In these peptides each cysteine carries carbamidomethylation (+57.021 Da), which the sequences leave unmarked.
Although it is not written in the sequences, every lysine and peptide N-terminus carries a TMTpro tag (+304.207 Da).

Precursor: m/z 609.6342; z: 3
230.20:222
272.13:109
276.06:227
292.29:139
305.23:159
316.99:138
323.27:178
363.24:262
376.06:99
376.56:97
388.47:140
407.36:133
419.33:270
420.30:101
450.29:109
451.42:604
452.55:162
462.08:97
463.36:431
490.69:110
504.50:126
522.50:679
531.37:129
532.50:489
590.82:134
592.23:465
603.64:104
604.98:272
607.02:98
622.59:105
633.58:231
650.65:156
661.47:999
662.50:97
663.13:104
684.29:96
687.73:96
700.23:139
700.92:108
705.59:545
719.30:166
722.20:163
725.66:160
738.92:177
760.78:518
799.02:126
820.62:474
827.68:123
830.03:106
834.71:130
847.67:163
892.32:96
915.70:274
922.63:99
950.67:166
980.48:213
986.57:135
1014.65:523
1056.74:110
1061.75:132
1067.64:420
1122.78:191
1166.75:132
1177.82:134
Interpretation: NLEVSCDLESGGSR - 0.99
Molecular formula: C67[13C]7H124N20[15N]2O29S | Calculated mass: 1825.8801 Da | Precursor mass error: +0.4 ppm | Backbone bonds with an ion: 9 of 13 | Source protein: 182 kDa tankyrase-1-binding protein (Tnks1bp1, P58871) | Precursor neutral mass: 1825.881 Da | Order taken from the database: S10-R14
Explained peaks: 463.36 = y5, 592.23 = y6, 705.59 = y7, 820.62 = y8, 980.48 = y9, 1067.64 = y10, 1166.75 = y11, 419.33 = b1, 532.50 = b2, 661.47 = b3, 760.78 = b4, 847.67 = b5, 1122.78 = b7, 633.58 = a3, 504.50 = a2 or b6²⁺, 420.30 = b1+i, 662.50 = b3+i

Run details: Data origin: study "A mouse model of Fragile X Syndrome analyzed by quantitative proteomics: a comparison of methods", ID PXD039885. The sample derives from Mus musculus. Sample conditions: material: cerebellum; tmt mix: wild type and Fmr1 knockout. The protein sample was treated with trypsin for digestion. Note that the data were acquired on Orbitrap Eclipse with HCD fragmentation. Low-resolution MS/MS; allow 0.5 m/z on fragment masses.